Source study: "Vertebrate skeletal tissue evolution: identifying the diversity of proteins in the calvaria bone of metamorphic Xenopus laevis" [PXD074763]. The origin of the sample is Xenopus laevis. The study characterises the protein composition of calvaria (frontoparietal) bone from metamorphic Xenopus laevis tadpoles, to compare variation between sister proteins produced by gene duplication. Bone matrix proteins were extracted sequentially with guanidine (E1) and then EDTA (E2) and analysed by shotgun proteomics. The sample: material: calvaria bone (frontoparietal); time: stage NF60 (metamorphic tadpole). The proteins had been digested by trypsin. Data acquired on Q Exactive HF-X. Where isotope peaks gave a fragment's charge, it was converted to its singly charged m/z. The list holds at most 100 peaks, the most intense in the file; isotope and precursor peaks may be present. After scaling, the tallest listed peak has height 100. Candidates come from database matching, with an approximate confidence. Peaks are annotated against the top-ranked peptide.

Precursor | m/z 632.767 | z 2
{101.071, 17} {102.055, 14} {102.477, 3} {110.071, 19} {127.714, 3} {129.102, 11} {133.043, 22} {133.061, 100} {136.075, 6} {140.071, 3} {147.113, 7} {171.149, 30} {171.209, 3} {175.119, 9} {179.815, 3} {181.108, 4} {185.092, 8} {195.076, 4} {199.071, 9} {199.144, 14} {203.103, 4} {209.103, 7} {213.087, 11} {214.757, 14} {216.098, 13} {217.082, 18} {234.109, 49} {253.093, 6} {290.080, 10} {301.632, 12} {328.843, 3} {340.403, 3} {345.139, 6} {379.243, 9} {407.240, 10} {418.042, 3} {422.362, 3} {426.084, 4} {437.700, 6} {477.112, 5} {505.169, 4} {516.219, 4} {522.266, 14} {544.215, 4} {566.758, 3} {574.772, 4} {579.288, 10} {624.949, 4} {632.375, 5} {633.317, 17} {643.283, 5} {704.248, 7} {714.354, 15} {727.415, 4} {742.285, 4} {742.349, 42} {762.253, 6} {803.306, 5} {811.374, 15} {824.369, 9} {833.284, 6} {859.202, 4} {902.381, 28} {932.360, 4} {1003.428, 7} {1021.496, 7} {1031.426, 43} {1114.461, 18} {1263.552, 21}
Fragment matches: [(133.06, "y1 +N"), (234.11, "y2 +T"), (199.14, "b2 +VV"), (407.24, "b4 +AH"), (522.27, "b5 +N(deam)"), (579.29, "b6 +G"), (742.35, "b7 +Y"), (902.38, "b8 +C(cam)"), (1031.43, "b9 +E"), (516.22, "b9++"), (216.10, "y2-H2O"), (217.08, "y2-NH3"), (345.14, "y3-H2O"), (505.17, "y4-H2O"), (1114.46, "b10-H2O"), (171.15, "a2"), (379.24, "a4"), (714.35, "a7"), (1003.43, "a9"), (181.11, "internal-AH-CO"), (209.10, "internal-AH"), (253.09, "internal-HN(deam)"), (290.08, "internal-C(cam)E"), (102.06, "imm(E)"), (110.07, "imm(H)"), (133.04, "imm(C(cam))"), (136.08, "imm(Y)")]
Peptide: VVAHN(deam)GYC(cam)ETN
Probability correct: 0.99
Competing matches: none
Modified residues: deamidation on N5 and carbamidomethylation on C8 | Molecular formula: C52H77N15O20S | Explained intensity: 65% | Bonds covered: 8 of 10 | Protein: Rbp4-prov protein (rbp4.S, Q7ZXN8) | Measured neutral mass: 1263.519 Da | Residues whose order the peaks leave open: A3-H4